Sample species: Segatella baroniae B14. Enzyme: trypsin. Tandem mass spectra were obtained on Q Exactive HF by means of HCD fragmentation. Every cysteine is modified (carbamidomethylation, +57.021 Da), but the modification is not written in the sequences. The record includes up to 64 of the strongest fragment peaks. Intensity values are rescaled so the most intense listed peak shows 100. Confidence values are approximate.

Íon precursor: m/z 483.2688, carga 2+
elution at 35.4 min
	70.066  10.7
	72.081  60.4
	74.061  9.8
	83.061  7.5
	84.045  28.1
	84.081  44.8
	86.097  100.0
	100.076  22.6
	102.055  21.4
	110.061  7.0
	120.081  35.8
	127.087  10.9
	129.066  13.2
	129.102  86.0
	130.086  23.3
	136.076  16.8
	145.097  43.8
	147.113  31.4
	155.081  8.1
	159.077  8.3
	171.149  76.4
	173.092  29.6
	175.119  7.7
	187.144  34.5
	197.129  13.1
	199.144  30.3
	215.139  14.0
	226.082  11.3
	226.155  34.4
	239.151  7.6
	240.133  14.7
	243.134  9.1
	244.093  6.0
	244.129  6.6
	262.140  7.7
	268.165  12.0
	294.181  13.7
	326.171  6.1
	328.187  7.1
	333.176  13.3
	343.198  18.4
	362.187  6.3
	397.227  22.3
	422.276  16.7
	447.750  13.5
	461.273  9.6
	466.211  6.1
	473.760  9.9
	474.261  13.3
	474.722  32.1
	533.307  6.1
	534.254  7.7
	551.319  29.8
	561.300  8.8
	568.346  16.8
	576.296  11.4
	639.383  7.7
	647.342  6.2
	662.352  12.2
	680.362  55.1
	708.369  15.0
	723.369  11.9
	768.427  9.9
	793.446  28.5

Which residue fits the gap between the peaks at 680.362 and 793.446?
Observed difference: 113.084. Matching residue: leucine or isoleucine (L/I). Residue mass: 113.084.

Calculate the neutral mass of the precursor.
964.523 Da, calculated as (m/z − 1.00728) × 2.

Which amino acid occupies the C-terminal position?
Lysine, i.e. K.

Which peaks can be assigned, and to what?
147.113 is y1, 294.181 is y2, 422.276 is y3, 551.319 is y4, 680.362 is y5, 793.446 is y6, 397.227 is y6^2, 447.750 is y7^2, 173.092 is b2, 129.102 is y1-H2O, 130.086 is y1-NH3, 533.307 is y4-H2O, 662.352 is y5-H2O, 155.081 is b2-H2O, 268.165 is b3-H2O, 145.097 is a2, 474.261 is parent-H2O^2, 534.254 is int. EEKF, 74.061 is imm(T), 84.045 is imm(E-H2O), 84.081 is imm(K-NH3), 86.097 is imm(L/I), 102.055 is imm(E), 120.081 is imm(F)

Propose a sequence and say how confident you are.
1) ATIEEKFK (confidence 0.99)

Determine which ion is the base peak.
m/z 86.097: imm(L/I), the immonium ion of leucine or isoleucine.

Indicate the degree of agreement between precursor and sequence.
The calculated value is m/z 483.2687, and the resulting error is +0.1 ppm.

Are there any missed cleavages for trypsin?
Missed cleavages: 1; C-terminal to K6.

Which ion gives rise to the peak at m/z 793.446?
The m/z 793.446 peak is y6, meaning the last 6 residues (IEEKFK), charge 1+.